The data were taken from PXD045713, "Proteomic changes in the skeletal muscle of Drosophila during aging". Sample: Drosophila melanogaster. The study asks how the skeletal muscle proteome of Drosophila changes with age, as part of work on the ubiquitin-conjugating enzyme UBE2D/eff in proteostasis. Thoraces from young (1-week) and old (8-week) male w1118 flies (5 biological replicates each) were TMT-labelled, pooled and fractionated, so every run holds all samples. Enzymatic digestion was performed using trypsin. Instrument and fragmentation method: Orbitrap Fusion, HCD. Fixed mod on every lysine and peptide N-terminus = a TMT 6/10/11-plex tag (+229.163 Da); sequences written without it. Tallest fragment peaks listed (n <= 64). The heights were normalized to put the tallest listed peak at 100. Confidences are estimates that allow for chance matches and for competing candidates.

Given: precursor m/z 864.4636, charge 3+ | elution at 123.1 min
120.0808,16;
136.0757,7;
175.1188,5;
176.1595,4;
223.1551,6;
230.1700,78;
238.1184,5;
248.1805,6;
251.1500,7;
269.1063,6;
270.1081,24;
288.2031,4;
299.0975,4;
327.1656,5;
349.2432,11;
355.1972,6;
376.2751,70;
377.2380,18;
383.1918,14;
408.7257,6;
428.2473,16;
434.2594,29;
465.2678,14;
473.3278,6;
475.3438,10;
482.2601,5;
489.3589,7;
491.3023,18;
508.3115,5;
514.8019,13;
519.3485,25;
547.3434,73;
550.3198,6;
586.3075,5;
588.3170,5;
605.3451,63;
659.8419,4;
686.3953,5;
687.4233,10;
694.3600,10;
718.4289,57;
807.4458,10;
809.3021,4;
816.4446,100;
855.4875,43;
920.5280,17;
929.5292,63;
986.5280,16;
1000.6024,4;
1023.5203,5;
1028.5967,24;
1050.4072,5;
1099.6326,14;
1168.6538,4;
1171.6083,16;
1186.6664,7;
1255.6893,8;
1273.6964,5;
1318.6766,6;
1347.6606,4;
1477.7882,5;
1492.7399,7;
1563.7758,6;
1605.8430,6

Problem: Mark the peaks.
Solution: immonium F at 120.0808, HL-CO internal at 223.1551, cleaved tag at 230.1700, HL internal at 251.1500, MH internal at 269.1063, PGD internal at 270.1081, a1 at 349.2432, y1 at 376.2751, b1 at 377.2380, LPGD internal at 383.1918, y5++ at 428.2473, b2 at 434.2594, PGDLV internal at 482.2601, y2 at 491.3023, a3 at 519.3485, b3 at 547.3434, y8++ at 586.3075, y3-NH3 at 588.3170, y3 at 605.3451, y9++ at 659.8419, y4 at 718.4289, b6 at 816.4446, y5 at 855.4875, b7 at 929.5292, y6 at 986.5280, a8 at 1000.6024, b8 at 1028.5967, b9 at 1099.6326, b10-H2O at 1168.6538, y8 at 1171.6083, b10 at 1186.6664, b11-H2O at 1255.6893, b11 at 1273.6964, y9 at 1318.6766, b13 at 1477.7882, y11 at 1492.7399, y12 at 1563.7758, b14 at 1605.8430

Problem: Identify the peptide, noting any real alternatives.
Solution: {"FGLPGDLVASSFGQMHLNDK": "secure, 99%"}

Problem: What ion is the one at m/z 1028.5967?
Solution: At m/z 1028.5967 the ion is b8, which denotes the first 8 residues (FGLPGDLV), charge 1+.